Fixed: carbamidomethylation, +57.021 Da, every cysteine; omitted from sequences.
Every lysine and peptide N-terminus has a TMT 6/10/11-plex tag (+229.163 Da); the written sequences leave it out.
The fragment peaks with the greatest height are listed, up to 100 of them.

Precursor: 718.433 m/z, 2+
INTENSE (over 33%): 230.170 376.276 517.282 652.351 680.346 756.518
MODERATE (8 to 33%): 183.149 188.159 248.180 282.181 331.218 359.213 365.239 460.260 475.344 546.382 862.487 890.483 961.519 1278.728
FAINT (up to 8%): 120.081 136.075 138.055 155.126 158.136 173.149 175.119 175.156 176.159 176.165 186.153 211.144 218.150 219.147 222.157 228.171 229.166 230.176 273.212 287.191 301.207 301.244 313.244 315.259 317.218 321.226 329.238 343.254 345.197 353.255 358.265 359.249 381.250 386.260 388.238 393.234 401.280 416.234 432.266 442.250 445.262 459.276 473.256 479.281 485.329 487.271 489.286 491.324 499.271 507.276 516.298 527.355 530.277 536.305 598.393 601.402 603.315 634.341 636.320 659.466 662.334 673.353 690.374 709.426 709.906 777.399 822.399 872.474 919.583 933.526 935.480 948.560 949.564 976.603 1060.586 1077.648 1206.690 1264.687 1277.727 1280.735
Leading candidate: ETGYPLAVK, probability 99%
Molecular formula: C61[13C]8H112N12[15N]2O18
Calculated monoisotopic mass: 1434.8488 Da
Explained intensity: 77%
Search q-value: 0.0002
Protein match: Ubiquitin carboxyl-terminal hydrolase (Usp5, A6ILL7)
Residues whose order the peaks leave open: none
Interpreted peaks: 230.170 (whole tag), 652.351 (a4), 680.346 (b4), 376.276 (y1), 517.282 (b3), 756.518 (y5), 359.213 (b1), 331.218 (a1), 546.382 (y3), 475.344 (y2), 890.483 (b6), 282.181 (int PLA), 961.519 (b7), 460.260 (b2), 183.149 (int PL-CO), 862.487 (a6), 211.144 (int PL), 136.075 (imm(Y)), 777.399 (b5), 659.466 (y4), 1077.648 (y8), 432.266 (a2), 976.603 (y7), 1060.586 (b8), 489.286 (a3), 933.526 (a7), 381.250 (int PLAV), 919.583 (y6), 662.334 (b4-H2O), 499.271 (b3-H2O), 442.250 (b2-H2O), 709.426 (precursor-H2O²⁺), 359.249 (y1-NH3), 358.265 (y1-H2O), 872.474 (b6-H2O)

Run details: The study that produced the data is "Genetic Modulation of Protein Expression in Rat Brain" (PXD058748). Material from Rattus norvegicus was analysed. Sample details: material: whole brain. The protein sample was treated with trypsin for digestion. Fragmentation by HCD; spectra measured on Orbitrap Fusion.